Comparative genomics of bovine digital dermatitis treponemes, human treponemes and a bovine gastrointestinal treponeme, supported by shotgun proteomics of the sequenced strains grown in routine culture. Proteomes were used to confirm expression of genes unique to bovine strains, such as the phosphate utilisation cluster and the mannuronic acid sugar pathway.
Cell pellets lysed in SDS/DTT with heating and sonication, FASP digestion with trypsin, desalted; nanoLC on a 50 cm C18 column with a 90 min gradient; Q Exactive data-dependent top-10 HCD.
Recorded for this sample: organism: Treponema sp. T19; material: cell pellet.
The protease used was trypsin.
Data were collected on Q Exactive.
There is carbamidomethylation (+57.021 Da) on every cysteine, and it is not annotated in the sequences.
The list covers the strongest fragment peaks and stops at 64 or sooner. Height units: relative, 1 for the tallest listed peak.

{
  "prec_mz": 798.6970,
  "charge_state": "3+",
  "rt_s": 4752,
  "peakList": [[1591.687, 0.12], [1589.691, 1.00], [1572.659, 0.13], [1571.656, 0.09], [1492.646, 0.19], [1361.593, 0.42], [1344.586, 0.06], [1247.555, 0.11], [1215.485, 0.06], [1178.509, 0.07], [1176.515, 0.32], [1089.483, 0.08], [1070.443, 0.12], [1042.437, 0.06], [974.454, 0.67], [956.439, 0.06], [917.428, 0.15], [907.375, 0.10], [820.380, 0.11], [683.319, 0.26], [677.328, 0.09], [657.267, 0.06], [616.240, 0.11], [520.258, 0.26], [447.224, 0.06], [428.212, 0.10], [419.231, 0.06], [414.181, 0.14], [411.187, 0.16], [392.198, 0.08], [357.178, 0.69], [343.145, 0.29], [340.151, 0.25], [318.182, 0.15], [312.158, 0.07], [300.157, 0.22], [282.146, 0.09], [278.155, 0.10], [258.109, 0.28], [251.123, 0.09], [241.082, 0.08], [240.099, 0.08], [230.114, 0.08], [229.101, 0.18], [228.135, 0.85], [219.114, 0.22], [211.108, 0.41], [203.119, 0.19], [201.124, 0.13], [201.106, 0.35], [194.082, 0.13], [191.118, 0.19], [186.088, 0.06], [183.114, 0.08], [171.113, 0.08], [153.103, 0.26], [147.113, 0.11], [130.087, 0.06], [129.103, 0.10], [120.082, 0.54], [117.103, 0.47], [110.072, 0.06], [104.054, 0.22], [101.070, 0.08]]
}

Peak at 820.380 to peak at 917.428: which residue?
Observed 97.048, residue mass 97.053, matched to proline (P).

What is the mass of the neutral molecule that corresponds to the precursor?
Subtract 1.00728 from the m/z and multiply the result by 3: 2393.069 Da.

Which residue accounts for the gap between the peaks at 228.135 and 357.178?
Measured gap 129.043 versus residue mass 129.043: a match to glutamate (E).

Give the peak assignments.
mz,ion
1589.691,y15
228.135,b2
357.178,b3
974.454,y9
120.082,F immonium
1361.593,y13
211.108,b2-17
201.106,int MP-28
1176.515,y11
343.145,int PMN
258.109,int QE
683.319,y6
520.258,y5
340.151,b3-17
219.114,int AF
104.054,M immonium
300.157,int EVA
191.118,int AF-28
1492.646,y14
229.101,int MP
917.428,y8
318.182,int VAF
414.181,int PMNA
1572.659,y15-17
616.240,int PMNASD
820.380,y7
147.113,y1
1247.555,y12
129.103,y1-18
278.155,y2
282.146,int EVA-18
101.070,Q immonium
171.113,int VA
240.099,int QE-18
230.114,int QE-28
1089.483,y10
392.198,y3
447.224,int EVAF
110.072,H immonium
130.087,y1-17
186.088,int NA

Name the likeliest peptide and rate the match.
1. VQEVAFMPMNASDGPHYGANMK | very strong

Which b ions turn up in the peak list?
b2 and b3.